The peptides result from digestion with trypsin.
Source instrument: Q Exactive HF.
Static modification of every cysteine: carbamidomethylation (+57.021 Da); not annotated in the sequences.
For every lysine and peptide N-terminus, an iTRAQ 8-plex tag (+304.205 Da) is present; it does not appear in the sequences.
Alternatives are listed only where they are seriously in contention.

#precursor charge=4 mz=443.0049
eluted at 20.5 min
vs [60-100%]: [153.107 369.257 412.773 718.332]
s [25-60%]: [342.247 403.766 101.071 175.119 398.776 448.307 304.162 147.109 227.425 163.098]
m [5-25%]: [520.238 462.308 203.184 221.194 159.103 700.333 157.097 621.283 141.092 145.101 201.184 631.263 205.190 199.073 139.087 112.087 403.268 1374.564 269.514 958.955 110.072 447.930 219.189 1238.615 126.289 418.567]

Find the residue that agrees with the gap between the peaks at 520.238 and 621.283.
Here the gap is 101.045, a match for threonine (T) with its residue mass of 101.048.

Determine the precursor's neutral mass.
Multiplying (m/z − 1.00728) by 4 gives a neutral mass of 1767.990 Da.

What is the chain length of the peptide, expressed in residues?
10 residues.

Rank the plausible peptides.
KSVQPTSEER
Reliability: high, 99%

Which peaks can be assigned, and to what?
{"Q immonium": 101.071, "R-NH3 immonium": 112.087, "y_1": 175.119, "y_2": 304.162, "b_1²⁺": 369.257, "b_2-H2O²⁺": 403.766, "b_2²⁺": 412.773, "b_3²⁺": 462.308, "y_4": 520.238, "y_5": 621.283, "y_6-H2O": 700.333, "y_6": 718.332}

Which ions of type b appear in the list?
b1, b2 and b3.

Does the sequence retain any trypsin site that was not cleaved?
Missed after K1; count 1.